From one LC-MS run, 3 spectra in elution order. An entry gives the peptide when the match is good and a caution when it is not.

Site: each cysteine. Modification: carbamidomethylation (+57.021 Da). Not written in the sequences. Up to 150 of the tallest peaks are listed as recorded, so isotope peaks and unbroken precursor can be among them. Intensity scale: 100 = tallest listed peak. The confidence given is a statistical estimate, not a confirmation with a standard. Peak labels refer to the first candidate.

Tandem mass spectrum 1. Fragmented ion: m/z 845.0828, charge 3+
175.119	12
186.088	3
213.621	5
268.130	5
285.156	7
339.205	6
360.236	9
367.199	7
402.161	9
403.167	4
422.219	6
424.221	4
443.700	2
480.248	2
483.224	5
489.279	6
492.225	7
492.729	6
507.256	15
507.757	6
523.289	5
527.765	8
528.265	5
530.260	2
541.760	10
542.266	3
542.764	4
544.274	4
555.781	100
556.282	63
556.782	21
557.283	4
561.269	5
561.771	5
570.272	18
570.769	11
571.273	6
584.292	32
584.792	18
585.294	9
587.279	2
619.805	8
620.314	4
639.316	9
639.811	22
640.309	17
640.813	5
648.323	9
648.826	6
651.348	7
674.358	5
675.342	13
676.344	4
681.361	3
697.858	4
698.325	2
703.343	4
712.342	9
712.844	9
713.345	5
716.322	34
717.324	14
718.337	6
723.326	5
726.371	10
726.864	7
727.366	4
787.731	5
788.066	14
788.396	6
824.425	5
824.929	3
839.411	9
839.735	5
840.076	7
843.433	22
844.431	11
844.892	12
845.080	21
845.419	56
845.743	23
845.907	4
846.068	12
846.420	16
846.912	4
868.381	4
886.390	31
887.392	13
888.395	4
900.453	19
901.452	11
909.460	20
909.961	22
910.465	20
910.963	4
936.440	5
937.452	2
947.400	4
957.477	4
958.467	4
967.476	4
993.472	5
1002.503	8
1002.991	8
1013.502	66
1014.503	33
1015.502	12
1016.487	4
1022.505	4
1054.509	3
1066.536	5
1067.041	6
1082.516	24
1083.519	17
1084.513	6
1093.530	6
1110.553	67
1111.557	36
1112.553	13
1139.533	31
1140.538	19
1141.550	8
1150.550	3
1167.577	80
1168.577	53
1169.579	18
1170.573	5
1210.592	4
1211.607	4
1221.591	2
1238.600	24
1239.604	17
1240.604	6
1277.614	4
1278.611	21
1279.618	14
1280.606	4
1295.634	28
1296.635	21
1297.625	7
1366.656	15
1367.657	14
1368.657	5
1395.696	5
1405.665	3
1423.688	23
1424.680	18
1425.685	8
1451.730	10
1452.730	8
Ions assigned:
mz,ion
175.119,y1 +R
360.236,y3 +GK
489.279,y4 +E
675.342,y6 +GE
843.433,y8 +PA
422.219,y8^2
900.453,y9 +G
1013.502,y10 +P[Oxidation]
507.256,y10^2
1110.553,y11 +P
555.781,y11^2
1167.577,y12 +G
584.292,y12^2
1295.634,y13 +Q
648.323,y13^2
697.858,y14^2 +V
1451.730,y15 +G
726.371,y15^2
824.425,y17^2 +PV
909.460,y19^2 +P[Oxidation]G
1066.536,y22^2 +KGE
787.731,y25^3 +TGA
402.161,b5
530.260,b6 +K
587.279,b7 +G
716.322,b8 +E
886.390,b10 +P[Oxidation]G
443.700,b10^2
492.225,b11^2 +P
1082.516,b12 +V
541.760,b12^2
1139.533,b13 +G
570.272,b13^2
1238.600,b14 +V
619.805,b14^2
1366.656,b15 +Q
1423.688,b16 +G
712.342,b16^2
958.467,b22^2
1093.530,y11-NH3
1150.550,y12-NH3
1277.614,y13-H2O
1278.611,y13-NH3
639.316,y13-H2O^2
639.811,y13-NH3^2
868.381,b10-H2O
483.224,b11-H2O^2
561.269,b13-H2O^2
1405.665,b16-H2O
703.343,b16-H2O^2
1395.696,a16
839.411,p-NH3^3
845.080,p^3
186.088,int. QG
268.130,int. P[Oxidation]GP
285.156,int. GVQ
367.199,int. P[Oxidation]GPV
424.221,int. P[Oxidation]GPVG
523.289,int. P[Oxidation]GPVGV
403.167,b5 M+1
492.729,b11^2 M+1
507.757,y10^2 M+1
542.266,b12^2 M+1
556.282,y11^2 M+1
556.782,y11^2 M+2
557.283,y11^2 M+3
561.771,b13-H2O^2 M+1
570.769,b13^2 M+1
571.273,b13^2 M+2
584.792,y12^2 M+1
585.294,y12^2 M+2
640.309,y13-NH3^2 M+1
640.813,y13-NH3^2 M+2
648.826,y13^2 M+1
676.344,y6 M+1
712.844,b16^2 M+1
713.345,b16^2 M+2
717.324,b8 M+1
824.929,y17^2 M+1
844.431,y8 M+1
845.419,p^3 M+1
887.392,b10 M+1
888.395,b10 M+2
901.452,y9 M+1
909.961,y19^2 M+1
910.465,y19^2 M+2
910.963,y19^2 M+3
1014.503,y10 M+1
1015.502,y10 M+2
1067.041,y22^2 M+1
1083.519,b12 M+1
1111.557,y11 M+1
1112.553,y11 M+2
1140.538,b13 M+1
1141.550,b13 M+2
1168.577,y12 M+1
1169.579,y12 M+2
1170.573,y12 M+3
1239.604,b14 M+1
1240.604,b14 M+2
1279.618,y13-NH3 M+1
1296.635,y13 M+1
1367.657,b15 M+1
1368.657,b15 M+2
1424.680,b16 M+1
1425.685,b16 M+2
1452.730,y15 M+1
What it could be:
1. GDTGAKGEP[Oxidation]GPVGVQGPP[Oxidation]GPAGEEGKR - favoured
Precursor neutral mass: 2532.227 Da

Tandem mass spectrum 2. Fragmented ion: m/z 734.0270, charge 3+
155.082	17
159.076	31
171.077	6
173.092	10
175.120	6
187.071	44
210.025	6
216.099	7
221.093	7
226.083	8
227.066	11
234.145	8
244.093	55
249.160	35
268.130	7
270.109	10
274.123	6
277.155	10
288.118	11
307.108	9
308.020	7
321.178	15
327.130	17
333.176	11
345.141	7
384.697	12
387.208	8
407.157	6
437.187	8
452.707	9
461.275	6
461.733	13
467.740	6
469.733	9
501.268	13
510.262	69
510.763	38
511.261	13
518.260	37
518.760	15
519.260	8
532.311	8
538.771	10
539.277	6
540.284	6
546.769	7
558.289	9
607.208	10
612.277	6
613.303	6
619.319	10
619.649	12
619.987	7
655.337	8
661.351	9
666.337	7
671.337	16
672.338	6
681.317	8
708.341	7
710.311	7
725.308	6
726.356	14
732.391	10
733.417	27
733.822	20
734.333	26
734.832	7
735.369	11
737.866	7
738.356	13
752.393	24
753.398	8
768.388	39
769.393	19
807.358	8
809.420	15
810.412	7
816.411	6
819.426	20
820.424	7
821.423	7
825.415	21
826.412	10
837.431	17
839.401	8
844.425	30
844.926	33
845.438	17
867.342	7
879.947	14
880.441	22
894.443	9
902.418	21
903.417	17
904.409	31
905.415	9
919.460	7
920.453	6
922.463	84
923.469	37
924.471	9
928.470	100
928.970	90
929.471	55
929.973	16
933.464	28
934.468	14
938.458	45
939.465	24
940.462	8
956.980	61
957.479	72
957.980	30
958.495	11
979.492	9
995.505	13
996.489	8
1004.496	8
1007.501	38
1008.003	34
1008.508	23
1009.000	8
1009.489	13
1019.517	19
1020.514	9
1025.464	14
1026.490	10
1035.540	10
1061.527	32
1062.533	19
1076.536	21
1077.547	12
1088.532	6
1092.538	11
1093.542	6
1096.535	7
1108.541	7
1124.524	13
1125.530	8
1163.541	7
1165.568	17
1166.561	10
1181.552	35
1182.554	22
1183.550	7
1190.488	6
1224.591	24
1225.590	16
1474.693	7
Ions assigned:
mz,ion
333.176,y3 +GEK
501.268,y5 +PA
558.289,y6 +G
671.337,y7 +P[Oxidation]
768.388,y8 +P
384.697,y8^2
825.415,y9 +G
922.463,y10 +P
461.733,y10^2
1019.517,y11 +P
510.262,y11^2
1076.536,y12 +G
538.771,y12^2
737.866,y16^2
844.425,y18^2 +GR
879.947,y19^2 +A
928.470,y20^2 +P
956.980,y21^2 +G
1007.501,y22^2 +T
187.071,b2 +GE
288.118,b3 +T
345.141,b4 +G
726.356,b8
839.401,b9 +P[Oxidation]
1025.464,b11 +GE
1124.524,b12 +V
1181.552,b13 +G
919.460,y20-H2O^2
270.109,b3-H2O
327.130,b4-H2O
708.341,b8-H2O
1163.541,b13-H2O
159.076,a2
1096.535,a12
155.082,int. GP
171.077,int. P[Oxidation]G
268.130,int. GPP[Oxidation]
510.763,y11^2 M+1
511.261,y11^2 M+2
539.277,y12^2 M+1
672.338,y7 M+1
769.393,y8 M+1
826.412,y9 M+1
844.926,y18^2 M+1
880.441,y19^2 M+1
923.469,y10 M+1
924.471,y10 M+2
928.970,y20^2 M+1
929.471,y20^2 M+2
929.973,y20^2 M+3
957.479,y21^2 M+1
957.980,y21^2 M+2
1008.003,y22^2 M+1
1008.508,y22^2 M+2
1020.514,y11 M+1
1077.547,y12 M+1
1125.530,b12 M+1
1182.554,b13 M+1
1183.550,b13 M+2
What it could be:
1. GETGPAGRP[Oxidation]GEVGPPGPP[Oxidation]GPAGEK - favoured
Precursor neutral mass: 2199.059 Da

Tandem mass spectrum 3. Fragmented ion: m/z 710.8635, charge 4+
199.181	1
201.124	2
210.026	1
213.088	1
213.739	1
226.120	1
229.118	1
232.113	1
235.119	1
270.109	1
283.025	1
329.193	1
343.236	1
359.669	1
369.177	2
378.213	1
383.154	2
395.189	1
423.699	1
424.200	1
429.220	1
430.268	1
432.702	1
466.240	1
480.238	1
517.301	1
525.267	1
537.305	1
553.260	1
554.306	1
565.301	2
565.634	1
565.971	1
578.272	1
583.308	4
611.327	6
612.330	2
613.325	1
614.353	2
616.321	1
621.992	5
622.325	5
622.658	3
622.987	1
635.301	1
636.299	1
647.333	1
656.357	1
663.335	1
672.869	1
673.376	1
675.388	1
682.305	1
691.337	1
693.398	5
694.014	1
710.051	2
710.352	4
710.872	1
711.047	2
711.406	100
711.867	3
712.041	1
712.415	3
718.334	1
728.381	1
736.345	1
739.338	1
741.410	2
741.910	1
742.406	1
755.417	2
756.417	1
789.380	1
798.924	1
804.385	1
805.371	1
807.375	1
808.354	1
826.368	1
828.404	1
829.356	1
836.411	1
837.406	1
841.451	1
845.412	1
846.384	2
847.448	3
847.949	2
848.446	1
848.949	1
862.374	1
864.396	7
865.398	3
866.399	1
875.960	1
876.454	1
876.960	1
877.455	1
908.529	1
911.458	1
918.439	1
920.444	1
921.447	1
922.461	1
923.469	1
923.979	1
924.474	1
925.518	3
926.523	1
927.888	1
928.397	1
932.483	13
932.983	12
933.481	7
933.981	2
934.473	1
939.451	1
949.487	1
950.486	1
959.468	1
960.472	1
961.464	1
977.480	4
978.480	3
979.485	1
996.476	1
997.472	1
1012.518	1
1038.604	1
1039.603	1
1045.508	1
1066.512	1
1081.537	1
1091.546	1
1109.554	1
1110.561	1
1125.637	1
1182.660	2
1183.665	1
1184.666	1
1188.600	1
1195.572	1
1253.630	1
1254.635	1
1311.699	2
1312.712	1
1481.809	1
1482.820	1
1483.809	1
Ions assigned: no ion series assigned
What it could be: unassigned
Precursor neutral mass: 2839.425 Da

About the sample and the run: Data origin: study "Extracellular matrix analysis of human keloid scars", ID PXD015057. The sample was obtained from Homo sapiens. Sample details: material: dermis (de-epithelialized skin); extract: 0.5 M sodium chloride (loosely bound ECM fraction). The digestion used trypsin. Which instrument? Q Exactive.